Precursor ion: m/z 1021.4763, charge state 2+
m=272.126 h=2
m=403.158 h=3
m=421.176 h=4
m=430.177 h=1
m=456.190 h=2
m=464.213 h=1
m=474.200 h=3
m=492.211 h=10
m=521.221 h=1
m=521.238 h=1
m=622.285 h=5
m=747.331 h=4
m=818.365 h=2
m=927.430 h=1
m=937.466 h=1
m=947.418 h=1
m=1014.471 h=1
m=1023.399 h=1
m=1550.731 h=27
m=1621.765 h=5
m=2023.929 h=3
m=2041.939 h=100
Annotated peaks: 521.238 -> y4, 622.285 -> y5 +T, 937.466 -> y8 +TTI, 1550.731 -> y15, 1621.765 -> y16 +A, 927.430 -> y18 2+ +TM, 421.176 -> b4, 492.211 -> b5 +A, 747.331 -> b8 +PGT, 818.365 -> b9 +A, 947.418 -> b10 +E, 272.126 -> b3-H2O, 403.158 -> b4-H2O, 474.200 -> b5-H2O, 464.213 -> a5, 2041.939 -> p
Suggested sequence: STTMAPGTAEGTTTITQDMK [very likely, 90%]
Mods: none | Elemental formula: C82H140N22O34S2 | Monoisotopic mass: 2040.9344 Da | Matched intensity: 94% | Backbone bonds with an ion: 9 of 19 | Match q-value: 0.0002 | Protein match: Outer membrane autotransporter barrel domain protein (Amuc_0687, B2UPY9) | Species: Akkermansia muciniphila

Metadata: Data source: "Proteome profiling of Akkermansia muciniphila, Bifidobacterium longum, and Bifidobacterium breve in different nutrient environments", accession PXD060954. This one is from Akkermansia muciniphila ATCC BAA-835. Conditions of this sample: strain: ATCC BAA-835; treatment: monoculture; medium: BHI base medium; material: cell pellet; time: 24 h. The protein sample was treated with trypsin for digestion. Acquisition instrument: timsTOF Pro.